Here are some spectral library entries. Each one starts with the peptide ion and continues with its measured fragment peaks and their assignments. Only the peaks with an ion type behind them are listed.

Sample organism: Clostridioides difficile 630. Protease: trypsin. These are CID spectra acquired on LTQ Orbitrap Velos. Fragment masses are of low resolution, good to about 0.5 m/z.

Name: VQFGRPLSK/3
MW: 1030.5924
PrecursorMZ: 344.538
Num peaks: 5
211.08 6 b(2)-NH3
228.12 14 b(2)
338.91 2 parent-H2O 3+
402.91 100 y(7) 2+
466.95 21 y(8) 2+
P(correct): 0.99